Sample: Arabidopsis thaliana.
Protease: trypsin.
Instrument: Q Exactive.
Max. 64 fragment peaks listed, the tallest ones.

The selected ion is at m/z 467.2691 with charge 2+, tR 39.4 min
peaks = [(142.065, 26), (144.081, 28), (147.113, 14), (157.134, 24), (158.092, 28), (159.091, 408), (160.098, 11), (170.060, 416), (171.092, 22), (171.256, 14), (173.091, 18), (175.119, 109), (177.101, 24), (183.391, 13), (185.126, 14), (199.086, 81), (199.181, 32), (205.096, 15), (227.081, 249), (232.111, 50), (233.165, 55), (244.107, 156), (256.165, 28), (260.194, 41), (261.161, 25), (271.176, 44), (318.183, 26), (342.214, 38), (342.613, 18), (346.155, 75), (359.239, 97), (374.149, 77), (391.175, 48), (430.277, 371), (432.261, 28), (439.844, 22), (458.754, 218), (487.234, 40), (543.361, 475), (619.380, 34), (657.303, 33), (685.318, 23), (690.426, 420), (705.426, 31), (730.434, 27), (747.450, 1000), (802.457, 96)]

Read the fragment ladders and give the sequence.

The precursor m/z of 467.2691 at charge 2+ translates to a neutral mass of 932.524 Da.

y fragments, read from the C-terminus, starting with one water and one proton (19.018):
y1 175.119: +156.101 = R
y3 359.239: +184.120 = tentatively A + L/I, order unknown
y4 430.277: +71.038 = A
y5 543.361: +113.084 = L/I
y6 690.426: +147.065 = F
y7 747.450: +57.024 = G
How far from the last y ion to MH+? 186.08 = W

b ions: N-terminus first, starting mass one proton (1.007):
b2 244.107: +243.100 = tentatively D + Q, or E + N, or G + W, order unknown
b3 391.175: +147.068 = F

That gives WGFLA[184.120]R; these steps do not settle the rest. Leu and Ile weigh the same, so both are written L.

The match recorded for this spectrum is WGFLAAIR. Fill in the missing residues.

184.120 Da is AI, whose residues add up to 184.121.
The peptide's calculated mass is 932.523 Da.

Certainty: 99%
Fragment assignments: 158.09 (y1-NH3) | 159.09 (W immonium) | 175.12 (y1) | 177.10 (internal-GF-CO) | 205.10 (internal-GF) | 233.17 (internal-FL-CO) | 244.11 (b2) | 256.17 (internal-LAA) | 261.16 (internal-FL) | 271.18 (y2-NH3) | 318.18 (internal-GFL) | 342.21 (y3-NH3) | 359.24 (y3) | 391.18 (b3) | 430.28 (y4) | 458.75 (precursor-NH3^2+) | 543.36 (y5) | 690.43 (y6) | 747.45 (y7)